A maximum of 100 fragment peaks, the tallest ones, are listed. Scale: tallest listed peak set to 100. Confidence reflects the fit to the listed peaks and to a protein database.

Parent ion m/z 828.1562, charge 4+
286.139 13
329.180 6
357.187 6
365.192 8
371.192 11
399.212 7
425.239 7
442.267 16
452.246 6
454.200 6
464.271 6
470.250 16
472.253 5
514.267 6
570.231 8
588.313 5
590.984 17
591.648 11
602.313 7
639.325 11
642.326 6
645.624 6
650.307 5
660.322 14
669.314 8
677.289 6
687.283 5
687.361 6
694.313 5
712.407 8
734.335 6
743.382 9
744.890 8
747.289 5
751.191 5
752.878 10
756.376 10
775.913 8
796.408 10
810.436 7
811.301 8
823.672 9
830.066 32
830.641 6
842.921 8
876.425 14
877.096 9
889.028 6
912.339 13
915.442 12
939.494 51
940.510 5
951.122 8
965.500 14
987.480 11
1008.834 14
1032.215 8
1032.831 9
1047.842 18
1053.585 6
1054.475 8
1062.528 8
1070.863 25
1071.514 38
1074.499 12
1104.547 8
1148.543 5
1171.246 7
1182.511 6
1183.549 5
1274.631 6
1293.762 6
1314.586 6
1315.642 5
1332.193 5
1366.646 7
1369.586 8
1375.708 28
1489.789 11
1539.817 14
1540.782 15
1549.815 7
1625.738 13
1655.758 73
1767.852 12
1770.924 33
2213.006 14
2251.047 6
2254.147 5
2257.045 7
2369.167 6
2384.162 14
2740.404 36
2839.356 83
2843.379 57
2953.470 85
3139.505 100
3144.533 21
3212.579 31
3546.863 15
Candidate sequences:
1. AERPRESLGGTETEYSLLHM(ox)PSTDPRHAR	60%
What each peak is: b3 (357.187) | b8²⁺ (470.250) | b12²⁺ (642.326) | b8 (939.494) | y20-H2O²⁺ (1148.543) | y10 (1183.549) | b13-H2O (1366.646) | y19 (2257.045) | y25-NH3 (2839.356) | y26 (2953.470)

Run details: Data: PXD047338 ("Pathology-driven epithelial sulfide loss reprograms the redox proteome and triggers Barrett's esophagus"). The material is from Homo sapiens. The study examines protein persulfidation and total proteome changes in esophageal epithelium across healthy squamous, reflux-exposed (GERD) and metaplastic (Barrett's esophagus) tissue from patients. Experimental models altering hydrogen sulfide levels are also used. Recorded for this sample: material: esophageal biopsy. The protein sample was treated with trypsin for digestion. Instrument used: timsTOF Pro 2.